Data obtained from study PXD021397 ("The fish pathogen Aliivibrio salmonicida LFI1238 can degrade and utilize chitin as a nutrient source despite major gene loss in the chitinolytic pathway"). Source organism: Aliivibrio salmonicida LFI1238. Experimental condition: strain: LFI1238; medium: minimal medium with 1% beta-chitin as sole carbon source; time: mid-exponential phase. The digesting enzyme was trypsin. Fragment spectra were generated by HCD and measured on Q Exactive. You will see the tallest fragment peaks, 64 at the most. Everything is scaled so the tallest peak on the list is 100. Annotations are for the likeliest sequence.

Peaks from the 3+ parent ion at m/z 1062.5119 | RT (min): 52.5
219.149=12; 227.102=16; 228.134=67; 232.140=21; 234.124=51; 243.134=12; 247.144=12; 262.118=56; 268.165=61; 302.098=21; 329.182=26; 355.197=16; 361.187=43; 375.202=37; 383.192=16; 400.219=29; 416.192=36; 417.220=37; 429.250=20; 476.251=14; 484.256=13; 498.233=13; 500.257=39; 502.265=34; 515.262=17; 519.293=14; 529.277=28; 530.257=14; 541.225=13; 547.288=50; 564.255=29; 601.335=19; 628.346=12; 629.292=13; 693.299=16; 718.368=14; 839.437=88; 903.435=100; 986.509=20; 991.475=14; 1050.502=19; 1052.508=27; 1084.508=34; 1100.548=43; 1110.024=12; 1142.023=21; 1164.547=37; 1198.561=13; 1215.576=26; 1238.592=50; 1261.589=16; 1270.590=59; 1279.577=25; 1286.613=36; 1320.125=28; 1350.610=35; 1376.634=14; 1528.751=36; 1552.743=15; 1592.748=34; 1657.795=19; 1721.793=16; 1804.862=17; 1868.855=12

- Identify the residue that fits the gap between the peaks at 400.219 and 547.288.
  Subtraction gives 147.069, which matches the residue mass of phenylalanine (F) (147.068).

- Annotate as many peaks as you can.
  {"y2 +GR": 232.14, "y4 +GQ": 417.22, "y5 +M(ox)": 564.26, "y6 +E": 693.30, "y8 +PL": 903.44, "y9 +F": 1050.50, "y10 +N": 1164.55, "y11 +D": 1279.58, "y12 +A": 1350.61, "y15 +GGK": 1592.75, "y16 +E": 1721.79, "y17 +F": 1868.86, "y18++ +L": 991.48, "y20++ +GE": 1084.51, "y21++ +D": 1142.02, "y22++ +I": 1198.56, "y24++ +GS": 1270.59, "y25++ +V": 1320.13, "b4": 400.22, "b5 +F": 547.29, "y5-CH4SO": 500.26, "y8-CH4SO": 839.44, "y9-CH4SO": 986.51, "y10-CH4SO": 1100.55, "y11-CH4SO": 1215.58, "y12-CH4SO": 1286.61, "y15-CH4SO": 1528.75, "y16-CH4SO": 1657.80, "y17-CH4SO": 1804.86, "y20-CH4SO++": 1052.51, "y21-CH4SO++": 1110.02, "y24-CH4SO++": 1238.59, "y24-H2O++": 1261.59, "b3-H2O": 268.17, "b4-NH3": 383.19, "b5-H2O": 529.28, "b5-NH3": 530.26, "b6-H2O": 628.35, "b26-NH3++": 1376.63, "a5": 519.29, "int. FV-CO": 219.15, "int. IN": 228.13, "int. NF-CO": 234.12, "int. EL": 243.13, "int. FV": 247.14, "int. NF": 262.12, "int. DGE": 302.10, "int. TIN": 329.18, "int. NFV": 361.19, "int. INF": 375.20, "int. TINF": 476.25}

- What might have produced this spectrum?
  ATINFVGSIDGELFEGGKADNFPLEM(ox)GQGR
Conf.: 99%

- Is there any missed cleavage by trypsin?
  Number missed: 1, directly after K18.

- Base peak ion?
  At m/z 903.435 the ion is y8, which denotes the last 8 residues (PLEMGQGR), charge 1+.

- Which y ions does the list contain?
  y2, y4, y5, y6, y8, y9, y10, y11, y12, y15, y16, y17, y18, y20, y21, y22, y24 and y25.